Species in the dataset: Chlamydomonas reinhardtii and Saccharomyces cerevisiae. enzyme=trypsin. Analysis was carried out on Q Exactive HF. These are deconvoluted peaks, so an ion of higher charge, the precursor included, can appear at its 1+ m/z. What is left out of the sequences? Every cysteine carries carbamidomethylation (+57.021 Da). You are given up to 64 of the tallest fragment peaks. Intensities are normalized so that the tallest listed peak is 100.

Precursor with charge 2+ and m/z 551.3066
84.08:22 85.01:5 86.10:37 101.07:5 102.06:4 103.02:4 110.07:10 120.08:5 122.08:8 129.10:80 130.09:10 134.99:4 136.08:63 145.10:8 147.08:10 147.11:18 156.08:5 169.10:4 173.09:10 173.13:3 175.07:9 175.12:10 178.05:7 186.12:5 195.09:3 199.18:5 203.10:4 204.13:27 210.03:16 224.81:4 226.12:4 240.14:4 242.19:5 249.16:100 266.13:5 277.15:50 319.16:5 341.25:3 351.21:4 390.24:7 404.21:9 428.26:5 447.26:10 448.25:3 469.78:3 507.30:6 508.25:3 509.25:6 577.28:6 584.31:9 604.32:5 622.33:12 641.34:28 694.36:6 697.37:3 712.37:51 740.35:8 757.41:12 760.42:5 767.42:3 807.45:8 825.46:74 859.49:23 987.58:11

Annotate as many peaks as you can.
y_1 +K 147.11
y_2 +G 204.13
y_3 +D 319.16
y_4 +K 447.26
y_6 +GH 641.34
y_7 +A 712.37
y_8 +I 825.46
y_9 2+ +I 469.78
b_2 +YI 277.15
b_3 +I 390.24
y_1-H2O 129.10
y_1-NH3 130.09
y_2-H2O 186.12
y_7-H2O 694.36
y_8-H2O 807.45
a_2 249.16
internal-GH 195.09
internal-AGH 266.13
imm K-NH3 84.08
imm L/I 86.10
imm H 110.07
imm Y 136.08

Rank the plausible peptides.
1) YIIAGHKDGK	99%